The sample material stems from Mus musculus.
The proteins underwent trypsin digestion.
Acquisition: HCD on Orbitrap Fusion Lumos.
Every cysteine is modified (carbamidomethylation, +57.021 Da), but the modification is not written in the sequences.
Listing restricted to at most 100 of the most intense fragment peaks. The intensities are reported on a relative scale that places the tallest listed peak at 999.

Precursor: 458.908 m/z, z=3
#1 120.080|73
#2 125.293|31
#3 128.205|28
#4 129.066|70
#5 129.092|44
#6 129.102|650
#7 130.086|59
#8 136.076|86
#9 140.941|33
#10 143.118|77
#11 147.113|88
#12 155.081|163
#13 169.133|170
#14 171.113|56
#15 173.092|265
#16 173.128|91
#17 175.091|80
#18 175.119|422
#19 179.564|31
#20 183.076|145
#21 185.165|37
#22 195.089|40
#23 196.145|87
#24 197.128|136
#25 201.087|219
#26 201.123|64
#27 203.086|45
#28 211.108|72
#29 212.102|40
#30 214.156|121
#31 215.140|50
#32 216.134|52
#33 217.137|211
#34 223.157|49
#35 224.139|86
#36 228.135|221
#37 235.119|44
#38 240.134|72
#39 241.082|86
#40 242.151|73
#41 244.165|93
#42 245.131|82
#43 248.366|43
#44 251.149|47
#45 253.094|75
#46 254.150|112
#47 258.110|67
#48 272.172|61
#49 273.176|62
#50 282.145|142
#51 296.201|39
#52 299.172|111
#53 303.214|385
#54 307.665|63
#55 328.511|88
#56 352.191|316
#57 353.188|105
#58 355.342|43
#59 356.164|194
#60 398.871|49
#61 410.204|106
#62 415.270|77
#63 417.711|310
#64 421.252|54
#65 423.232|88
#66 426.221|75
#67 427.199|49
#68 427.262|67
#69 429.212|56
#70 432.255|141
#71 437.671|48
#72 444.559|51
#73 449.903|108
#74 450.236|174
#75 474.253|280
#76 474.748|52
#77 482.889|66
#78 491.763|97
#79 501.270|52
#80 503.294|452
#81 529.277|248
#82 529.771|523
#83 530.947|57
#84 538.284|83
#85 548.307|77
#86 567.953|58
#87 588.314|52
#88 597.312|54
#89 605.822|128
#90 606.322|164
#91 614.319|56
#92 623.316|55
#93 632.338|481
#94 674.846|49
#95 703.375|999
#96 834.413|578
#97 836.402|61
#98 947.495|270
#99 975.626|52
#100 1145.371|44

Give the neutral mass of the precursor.
Neutral mass = 3 × (m/z − 1.00728) = 1373.702 Da.

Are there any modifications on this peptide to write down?
No, nothing to report.

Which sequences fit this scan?
EAVQLMAEAEKR
Assignment confidence: near certain, 99%

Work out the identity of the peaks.
- 703.38: y6
- 834.41: y7
- 529.77: y9-NH3(2+)
- 632.34: y5
- 503.29: y4
- 175.12: y1
- 303.21: y2
- 352.19: y6(2+)
- 417.71: y7(2+)
- 474.25: y8(2+)
- 947.50: y8
- 173.09: a2
- 529.28: y9-H2O(2+)
- 228.14: int. VQ
- 201.09: b2
- 217.14: int. LM-CO
- 183.08: b2-H2O
- 282.15: b3-H2O
- 432.26: y3
- 214.16: int. QL-CO
- 299.17: int. AVQ
- 410.20: b4-H2O
- 538.28: y9(2+)
- 245.13: int. LM
- 175.09: int. MA-CO
- 143.12: int. AV-CO
- 242.15: int. QL
- 307.67: y5-H2O(2+)
- 171.11: int. AV
- 203.09: int. MA

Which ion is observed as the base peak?
m/z: 703.375 | Ion: y6 | Description: the last 6 residues (AEAEKR), charge 1+

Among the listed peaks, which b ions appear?
b2.

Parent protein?
Beta-soluble NSF attachment protein (Napb, P28663), residues 9 to 20.